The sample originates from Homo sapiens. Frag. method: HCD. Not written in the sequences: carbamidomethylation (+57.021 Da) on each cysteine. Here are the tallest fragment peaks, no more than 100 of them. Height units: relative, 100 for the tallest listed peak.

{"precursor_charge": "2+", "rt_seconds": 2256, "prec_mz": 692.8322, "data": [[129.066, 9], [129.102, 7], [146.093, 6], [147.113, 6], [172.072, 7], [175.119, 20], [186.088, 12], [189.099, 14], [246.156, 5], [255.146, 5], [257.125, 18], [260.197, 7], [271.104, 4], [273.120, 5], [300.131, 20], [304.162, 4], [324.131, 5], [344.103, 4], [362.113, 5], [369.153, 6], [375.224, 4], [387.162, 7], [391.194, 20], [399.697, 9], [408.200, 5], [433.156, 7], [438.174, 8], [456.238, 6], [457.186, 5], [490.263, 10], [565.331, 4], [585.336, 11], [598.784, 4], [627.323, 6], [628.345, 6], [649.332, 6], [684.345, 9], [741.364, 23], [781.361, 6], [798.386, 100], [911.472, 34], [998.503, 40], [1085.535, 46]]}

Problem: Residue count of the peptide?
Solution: The peptide is 14 residues long.

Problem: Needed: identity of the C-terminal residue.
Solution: Arginine, written R.

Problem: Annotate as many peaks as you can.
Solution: 175.119 y1 +R; 304.162 y2 +E; 391.194 y3 +S; 490.263 y4 +V; 627.323 y5 +H; 684.345 y6 +G; 741.364 y7 +G; 798.386 y8 +G; 399.697 y8^2; 911.472 y9 +L; 456.238 y9^2; 998.503 y10 +S; 1085.535 y11 +S; 172.072 b2 +(+43.01)-AG; 300.131 b3 +Q; 387.162 b4 +S; 781.361 y8-NH3; 598.784 y12-NH3^2; 369.153 b4-H2O; 186.088 int GQ; 273.120 int GQS

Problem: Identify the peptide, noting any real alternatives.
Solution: {"(+43.01)-AGQSSLGGGHVSER": "firm, 99%"}

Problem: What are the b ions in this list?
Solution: b2, b3 and b4.

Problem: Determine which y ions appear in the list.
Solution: y1, y2, y3, y4, y5, y6, y7, y8, y9, y10 and y11.

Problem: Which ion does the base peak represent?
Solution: What appears at m/z 798.386 is y8, namely the last 8 residues (GGGHVSER), charge 1+.

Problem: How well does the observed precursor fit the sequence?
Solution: The m/z calculates to 692.8318, so the error is +0.5 ppm.